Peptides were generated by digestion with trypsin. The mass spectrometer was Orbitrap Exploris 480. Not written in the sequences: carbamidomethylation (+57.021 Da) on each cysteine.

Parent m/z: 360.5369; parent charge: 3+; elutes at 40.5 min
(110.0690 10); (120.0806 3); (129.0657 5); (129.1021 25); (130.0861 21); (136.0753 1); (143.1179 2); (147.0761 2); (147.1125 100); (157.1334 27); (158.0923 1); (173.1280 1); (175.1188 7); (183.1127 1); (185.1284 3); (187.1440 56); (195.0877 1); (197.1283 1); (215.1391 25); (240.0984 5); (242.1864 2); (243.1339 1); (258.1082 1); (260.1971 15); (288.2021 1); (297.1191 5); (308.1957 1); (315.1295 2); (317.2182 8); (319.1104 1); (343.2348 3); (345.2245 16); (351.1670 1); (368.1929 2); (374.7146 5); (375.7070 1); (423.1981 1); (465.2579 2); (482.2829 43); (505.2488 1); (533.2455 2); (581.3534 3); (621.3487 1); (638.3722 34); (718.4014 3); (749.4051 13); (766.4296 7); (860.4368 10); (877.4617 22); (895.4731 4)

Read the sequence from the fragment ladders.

The precursor appears at m/z 360.5369 with charge 3+; its neutral mass is 1078.589 Da.

y ladder as read from the C-terminus, with water plus a proton (19.018) as the base:
y1 175.1188: +156.1010 = R
y2 288.2021: +113.0833 = L/I
y3 345.2245: +57.0224 = G
y4 482.2829: +137.0584 = H
y5 581.3534: +99.0705 = V
y6 638.3722: +57.0188 = G
y7 766.4296: +128.0574 = Q
y8 895.4731: +129.0435 = E
Subtracting the last y ion from MH+: 184.12 = a gap that may be A + L/I (this step gives no order)

So far the sequence reads <184.12>EQGVHGLR, with masses in place of the unread parts. L = Leu or Ile.

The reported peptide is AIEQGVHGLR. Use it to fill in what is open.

AI weighs 184.121, for the gap of 184.12.
Its calculated mass is 1078.588 Da, and the precursor gives 1078.589.

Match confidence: very high, 99%
Labelled peaks: y1 at 175.12 | y2 at 288.20 | y3 at 345.22 | y4 at 482.28 | y5 at 581.35 | y6 at 638.37 | y7 at 766.43 | y8 at 895.47 | b2 at 185.13 | b7^2 at 368.19 | y1-17 at 158.09 | y4-17 at 465.26 | y6-17 at 621.35 | y7-17 at 749.41 | y8-18 at 877.46 | a2 at 157.13 | EQG-18 internal at 297.12 | EQG internal at 315.13 | H immonium at 110.07